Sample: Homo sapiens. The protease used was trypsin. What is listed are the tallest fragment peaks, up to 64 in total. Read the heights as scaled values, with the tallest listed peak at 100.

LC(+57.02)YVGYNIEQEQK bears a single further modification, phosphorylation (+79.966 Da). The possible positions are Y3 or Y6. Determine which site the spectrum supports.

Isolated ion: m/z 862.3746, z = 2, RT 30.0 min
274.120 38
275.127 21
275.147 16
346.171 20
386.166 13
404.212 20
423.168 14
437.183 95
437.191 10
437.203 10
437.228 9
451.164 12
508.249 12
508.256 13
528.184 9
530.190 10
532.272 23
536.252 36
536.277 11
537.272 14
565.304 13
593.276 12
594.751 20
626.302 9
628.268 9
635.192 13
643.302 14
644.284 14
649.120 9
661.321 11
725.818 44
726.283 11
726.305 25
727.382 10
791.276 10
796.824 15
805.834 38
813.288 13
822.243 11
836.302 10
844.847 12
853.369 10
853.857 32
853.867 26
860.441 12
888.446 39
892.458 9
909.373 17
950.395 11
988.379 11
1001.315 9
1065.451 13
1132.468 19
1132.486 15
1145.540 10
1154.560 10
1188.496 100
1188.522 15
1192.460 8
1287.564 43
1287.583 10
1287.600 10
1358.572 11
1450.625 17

It is Y6, and not Y3, that fits b3 at 437.183, y9 at 1188.496 and y10 at 1287.564. The modification is assigned to Y6: LC(+57.02)YVGY(+79.97)NIEQEQK.

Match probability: 99%
Ion assignments:
m/z 274.120: b2
m/z 386.166: int QEQ
m/z 404.212: y3
m/z 423.168: int C(+57.02)YV
m/z 437.183: b3
m/z 508.256: a4
m/z 528.184: int GY(+79.97)NI
m/z 532.272: y4
m/z 536.252: b4
m/z 593.276: b5
m/z 594.751: y9++
m/z 643.302: y5-H2O
m/z 644.284: y10++
m/z 661.321: y5
m/z 725.818: y11++
m/z 796.824: y12-H2O++
m/z 805.834: y12++
m/z 836.302: b6
m/z 853.369: precursor-H2O++
m/z 853.857: precursor-NH3++
m/z 888.446: y7
m/z 1188.496: y9
m/z 1192.460: b9
m/z 1287.564: y10
m/z 1450.625: y11